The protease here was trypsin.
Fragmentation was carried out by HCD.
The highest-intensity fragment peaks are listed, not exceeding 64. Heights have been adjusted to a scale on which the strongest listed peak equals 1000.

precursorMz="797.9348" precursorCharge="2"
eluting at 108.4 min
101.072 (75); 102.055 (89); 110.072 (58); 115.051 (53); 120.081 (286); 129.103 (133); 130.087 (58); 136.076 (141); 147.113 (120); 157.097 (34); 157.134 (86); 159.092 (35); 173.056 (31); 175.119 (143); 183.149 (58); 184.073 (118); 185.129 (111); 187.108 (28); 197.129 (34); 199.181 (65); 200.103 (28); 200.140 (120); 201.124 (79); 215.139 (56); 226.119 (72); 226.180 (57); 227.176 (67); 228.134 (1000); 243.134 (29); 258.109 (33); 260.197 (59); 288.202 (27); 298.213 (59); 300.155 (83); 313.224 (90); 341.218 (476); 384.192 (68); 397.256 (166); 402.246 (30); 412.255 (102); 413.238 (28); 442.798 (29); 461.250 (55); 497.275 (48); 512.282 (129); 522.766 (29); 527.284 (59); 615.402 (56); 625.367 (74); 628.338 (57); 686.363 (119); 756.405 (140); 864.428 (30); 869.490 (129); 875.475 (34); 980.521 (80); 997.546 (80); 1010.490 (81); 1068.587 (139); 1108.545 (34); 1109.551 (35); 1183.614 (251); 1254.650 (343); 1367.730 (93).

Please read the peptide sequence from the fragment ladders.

The precursor m/z of 797.9348 at charge 2+ translates to a neutral mass of 1593.855 Da.

y ladder, starting at 19.018 for water plus a proton, read from the C-terminus:
y1 147.113: +128.095 = K
y2 260.197: +113.084 = L/I
y3 397.256: +137.059 = H
y4 512.282: +115.026 = D
y5 625.367: +113.085 = L/I
y6 756.405: +131.038 = M
y7 869.490: +113.085 = L/I
y8 997.546: +128.056 = Q
y9 1068.587: +71.041 = A
y10 1183.614: +115.027 = D
y11 1254.650: +71.036 = A
y12 1367.730: +113.080 = L/I
Final y -> MH+: 227.13 = maybe A + R, or L/I + N, or Q + V; order not shown

b-ion ladder, read starting at the N-terminus, from a single proton (1.007):
b? 115.051: +114.044 = possibly N, or G + G
b? 228.134: +113.083 = L/I
b? 341.218: +113.084 = L/I
b? 412.255: +71.037 = A
b? 527.284: +115.029 = D

Sequence with mass gaps: {114.044}LLADAQLMLDHLK. Any L could be I.

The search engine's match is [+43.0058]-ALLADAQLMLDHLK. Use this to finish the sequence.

Gap 114.044 -> [+43.0058]-A (114.043)
Whole peptide: calculated 1593.855 Da, measured 1593.855.

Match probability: 0.99
Fragment matches:
147.113  y1
260.197  y2
397.256  y3
512.282  y4
625.367  y5
756.405  y6
869.490  y7
997.546  y8
1068.587  y9
1183.614  y10
1254.650  y11
1367.730  y12
115.051  b1
228.134  b2
341.218  b3
412.255  b4
527.284  b5
129.103  y1-H2O
130.087  y1-NH3
980.521  y8-NH3
200.140  a2
313.224  a3
157.134  int LA-CO
185.129  int LA
199.181  int LL-CO
200.103  int AQ
227.176  int LL
258.109  int ADA
298.213  int LLA
300.155  int LAD
413.238  int LLAD
101.072  immonium Q
110.072  immonium H